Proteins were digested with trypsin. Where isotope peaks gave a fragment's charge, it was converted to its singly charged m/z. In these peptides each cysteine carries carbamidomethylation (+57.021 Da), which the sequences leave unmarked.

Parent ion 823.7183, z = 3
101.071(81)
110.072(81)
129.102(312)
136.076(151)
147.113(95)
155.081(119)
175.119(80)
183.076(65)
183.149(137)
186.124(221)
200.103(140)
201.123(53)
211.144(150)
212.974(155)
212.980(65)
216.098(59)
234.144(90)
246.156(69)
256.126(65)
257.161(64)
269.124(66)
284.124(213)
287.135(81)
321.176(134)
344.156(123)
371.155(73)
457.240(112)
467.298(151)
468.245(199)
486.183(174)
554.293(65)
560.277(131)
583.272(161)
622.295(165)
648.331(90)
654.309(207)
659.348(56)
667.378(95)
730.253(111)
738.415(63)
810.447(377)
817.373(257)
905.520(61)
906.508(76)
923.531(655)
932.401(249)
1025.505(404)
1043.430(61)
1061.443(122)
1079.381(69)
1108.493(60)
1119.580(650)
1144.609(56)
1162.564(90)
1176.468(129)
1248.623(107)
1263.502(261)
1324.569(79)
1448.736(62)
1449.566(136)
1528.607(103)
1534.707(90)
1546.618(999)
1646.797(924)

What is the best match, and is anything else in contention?
GKAPISQQLPGESDQ[Deamidated]DYADFSSK
Confidence: 99%
Competing matches: none

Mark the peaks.
Q immonium = 101.071; y1-H2O = 129.102; Y immonium = 136.076; y1 = 147.113; int(PG) = 155.081; int(PI-CO) = 183.149; b2 = 186.124; int(IS) = 201.123; int(PI) = 211.144; int(SQ) = 216.098; y2 = 234.144; b3 = 257.161; int(PGE) = 284.124; y3 = 321.176; int(SQQ) = 344.156; int(PGES) = 371.155; int(ISQQ) = 457.240; b5 = 467.298; y4 = 468.245; int(PGESD) = 486.183; int(PISQQ) = 554.293; y5 = 583.272; y6 = 654.309; int(PISQQL) = 667.378; b8 = 810.447; y7 = 817.373; b9-H2O = 905.520; b9-NH3 = 906.508; b9 = 923.531; y8 = 932.401; y9-H2O = 1043.430; y9 = 1061.443; y10 = 1176.468; y11 = 1263.502; y13 = 1449.566; y14-H2O = 1528.607; y14 = 1546.618

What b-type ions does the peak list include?
b2, b3, b5, b8 and b9.